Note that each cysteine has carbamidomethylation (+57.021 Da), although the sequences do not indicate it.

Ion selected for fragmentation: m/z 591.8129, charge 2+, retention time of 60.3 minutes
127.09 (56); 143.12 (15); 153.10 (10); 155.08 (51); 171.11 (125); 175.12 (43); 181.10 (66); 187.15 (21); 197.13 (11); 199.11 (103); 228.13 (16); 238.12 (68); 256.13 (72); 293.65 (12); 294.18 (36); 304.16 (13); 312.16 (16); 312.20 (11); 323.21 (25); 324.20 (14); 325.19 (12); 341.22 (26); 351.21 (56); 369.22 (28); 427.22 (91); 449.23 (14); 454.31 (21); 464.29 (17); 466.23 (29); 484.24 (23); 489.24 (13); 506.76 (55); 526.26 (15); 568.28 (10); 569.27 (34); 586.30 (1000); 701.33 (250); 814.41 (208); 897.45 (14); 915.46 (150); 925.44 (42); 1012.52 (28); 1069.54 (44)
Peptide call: LGPTLDPANER (99%)
Precursor error: +6.1 ppm; Share of listed intensity explained: 91%; Cleavages seen: 9 of 10; Residues whose order the peaks leave open: A8-N9
Fragment assignments:
  175.12 y1
  304.16 y2
  489.24 y4
  586.30 y5
  293.65 y5++
  701.33 y6
  814.41 y7
  915.46 y8
  1012.52 y9
  506.76 y9++
  1069.54 y10
  171.11 b2
  369.22 b4
  568.28 y5-H2O
  569.27 y5-NH3
  897.45 y8-H2O
  449.23 y8-H2O++
  526.26 y10-H2O++
  153.10 b2-H2O
  351.21 b4-H2O
  464.29 b5-H2O
  143.12 a2
  341.22 a4
  127.09 int GP-CO
  155.08 int GP
  181.10 int PT-H2O
  199.11 int PT
  238.12 int GPT-H2O
  256.13 int GPT
  427.22 int PTLD

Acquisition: Source species: Bombyx mori. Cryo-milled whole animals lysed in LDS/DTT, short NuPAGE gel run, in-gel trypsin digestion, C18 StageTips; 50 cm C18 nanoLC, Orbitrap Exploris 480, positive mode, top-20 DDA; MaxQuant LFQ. The sample: material: whole animal; time: egg, freshly laid (white); stage: egg. Protease for the digest: trypsin. Measured on Orbitrap Exploris 480 (HCD).